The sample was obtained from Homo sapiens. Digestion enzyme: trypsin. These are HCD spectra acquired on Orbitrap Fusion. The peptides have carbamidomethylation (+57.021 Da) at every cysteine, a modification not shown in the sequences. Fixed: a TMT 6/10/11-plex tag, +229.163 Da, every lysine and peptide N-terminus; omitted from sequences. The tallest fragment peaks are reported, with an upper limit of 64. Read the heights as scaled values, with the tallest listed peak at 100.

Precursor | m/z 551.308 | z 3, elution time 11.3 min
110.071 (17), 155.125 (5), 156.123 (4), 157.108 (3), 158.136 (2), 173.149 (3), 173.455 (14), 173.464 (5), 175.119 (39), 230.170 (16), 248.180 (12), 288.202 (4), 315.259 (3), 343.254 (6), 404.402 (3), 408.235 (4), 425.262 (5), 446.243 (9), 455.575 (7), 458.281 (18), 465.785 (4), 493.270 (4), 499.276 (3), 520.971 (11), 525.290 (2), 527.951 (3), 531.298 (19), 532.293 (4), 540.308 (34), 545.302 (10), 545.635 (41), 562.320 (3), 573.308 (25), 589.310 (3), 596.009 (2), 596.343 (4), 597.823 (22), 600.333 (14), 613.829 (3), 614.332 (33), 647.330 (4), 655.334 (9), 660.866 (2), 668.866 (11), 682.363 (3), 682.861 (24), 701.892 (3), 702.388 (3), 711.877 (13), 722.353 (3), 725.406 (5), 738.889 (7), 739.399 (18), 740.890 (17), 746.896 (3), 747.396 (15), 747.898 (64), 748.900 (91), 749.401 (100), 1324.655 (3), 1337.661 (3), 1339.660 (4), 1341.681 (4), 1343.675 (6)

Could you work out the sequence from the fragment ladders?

Precursor record: m/z 551.308 | charge 3+ | neutral mass 1650.902 Da.

y series, reading in from the C-terminus, initial value water plus a proton (19.018):
y1 175.119: +156.101 = R
y2 288.202: +113.083 = L/I
y3 425.262: +137.060 = H
y4 562.320: +137.058 = H
y5 722.353: +160.033 = C(+57.02)
Last y ion to whole peptide (MH+): 929.56 = an unresolved gap

We read the b series from the N-terminus, starting from a proton (1.007):
b1 343.254: +342.247 = L/I with the terminal +229.16
b2 458.281: +115.027 = D
b3 573.308: +115.027 = D

The complement of y 722.353 lies 357.26 from b 573.308: K(+229.16)

The match is IDDKCHHLR (calculated mass 1650.903 Da). The steps do not tell L from I, so the letters chosen there are not shown by the ladders.

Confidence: 0.99
Assigned peaks:
- 110.071: immonium H
- 157.108: y1-H2O
- 175.119: y1
- 230.170: intact tag
- 288.202: y2
- 315.259: a1
- 343.254: b1
- 408.235: y3-NH3
- 425.262: y3
- 458.281: b2
- 465.785: b4++
- 540.308: y6++
- 545.302: parent-H2O+++
- 545.635: parent-NH3+++
- 562.320: y4
- 573.308: b3
- 589.310: y7-NH3++
- 597.823: y7++
- 614.332: b6++
- 655.334: y8++
- 682.861: b7++
- 722.353: y5
- 739.399: b8++